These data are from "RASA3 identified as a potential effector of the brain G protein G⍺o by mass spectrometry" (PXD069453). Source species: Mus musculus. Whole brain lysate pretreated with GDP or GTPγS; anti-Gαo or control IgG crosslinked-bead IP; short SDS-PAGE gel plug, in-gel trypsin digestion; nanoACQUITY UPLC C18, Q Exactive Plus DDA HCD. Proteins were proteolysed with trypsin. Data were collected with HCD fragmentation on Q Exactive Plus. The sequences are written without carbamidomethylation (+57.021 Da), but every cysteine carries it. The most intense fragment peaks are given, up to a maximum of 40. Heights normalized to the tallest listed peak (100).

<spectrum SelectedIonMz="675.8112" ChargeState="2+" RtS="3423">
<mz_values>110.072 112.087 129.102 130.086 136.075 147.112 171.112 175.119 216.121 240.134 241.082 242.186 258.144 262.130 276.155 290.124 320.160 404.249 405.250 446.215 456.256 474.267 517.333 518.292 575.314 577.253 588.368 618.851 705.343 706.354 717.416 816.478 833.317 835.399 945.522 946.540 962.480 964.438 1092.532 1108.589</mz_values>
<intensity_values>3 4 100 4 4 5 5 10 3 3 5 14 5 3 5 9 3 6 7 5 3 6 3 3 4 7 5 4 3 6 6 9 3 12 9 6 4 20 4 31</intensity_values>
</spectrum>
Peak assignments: 175.119 [y1] | 575.314 [y5] | 706.354 [y6] | 835.399 [y7] | 964.438 [y8] | 1092.532 [y9] | 241.082 [b2-H2O] | 112.087 [imm R-NH3]
Possible peptides: {"[Acetyl]-DTKEEMSELAR": "likely, 75%"}
Neutral mass: 1349.608 Da